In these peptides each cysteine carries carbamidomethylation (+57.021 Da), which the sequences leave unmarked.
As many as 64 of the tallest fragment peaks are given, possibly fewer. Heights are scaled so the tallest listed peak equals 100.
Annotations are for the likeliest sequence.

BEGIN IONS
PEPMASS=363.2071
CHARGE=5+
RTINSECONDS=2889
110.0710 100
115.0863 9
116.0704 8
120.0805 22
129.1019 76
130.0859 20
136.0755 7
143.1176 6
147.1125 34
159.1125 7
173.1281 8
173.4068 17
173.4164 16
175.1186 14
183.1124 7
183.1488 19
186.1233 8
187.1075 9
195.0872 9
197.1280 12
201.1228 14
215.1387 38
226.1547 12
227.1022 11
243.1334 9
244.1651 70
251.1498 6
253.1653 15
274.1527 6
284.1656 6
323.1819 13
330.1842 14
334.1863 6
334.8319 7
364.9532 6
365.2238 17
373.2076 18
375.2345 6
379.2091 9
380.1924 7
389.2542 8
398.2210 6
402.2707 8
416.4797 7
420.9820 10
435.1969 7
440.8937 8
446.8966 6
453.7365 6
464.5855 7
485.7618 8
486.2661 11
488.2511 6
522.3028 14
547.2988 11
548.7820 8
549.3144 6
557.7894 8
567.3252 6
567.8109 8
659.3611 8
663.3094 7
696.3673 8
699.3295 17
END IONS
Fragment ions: [(110.0710, "imm H"), (129.1019, "y1-18"), (130.0859, "y1-17"), (147.1125, "y1"), (215.1387, "a2"), (226.1547, "y2-18"), (243.1334, "b2"), (244.1651, "y2"), (284.1656, "y5^2"), (323.1819, "internal HGK"), (380.1924, "internal ELH"), (398.2210, "y7^2"), (453.7365, "y8-18^2"), (486.2661, "y13^3"), (549.3144, "y5-18"), (567.3252, "y5"), (567.8109, "y10^2"), (696.3673, "y6")]
Best candidate: IELHGKPIEVEHSVPK (confidence 99%)
Elemental formula: C82H134N22O24
Calculated monoisotopic mass: 1810.9941 Da
Precursor error: +2.7 ppm
Matched intensity: 49%
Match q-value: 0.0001
Organism: Homo sapiens
Measured neutral mass: 1810.999 Da
Order not fixed by the main ion series: I1-E2, H4-K6, P7-E9, H12-V14

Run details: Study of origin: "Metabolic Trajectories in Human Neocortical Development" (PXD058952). Sample origin: Homo sapiens. Reduction/alkylation, S-trap trypsin digestion; EASY-nanoLC with 50 cm C18 column, 80 min gradient; Orbitrap Fusion; DDA (HCD) for spectral library, DIA with 40 variable windows for samples. Peptides were produced with trypsin as the protease. The spectra come from Orbitrap Fusion, and fragmentation was by HCD.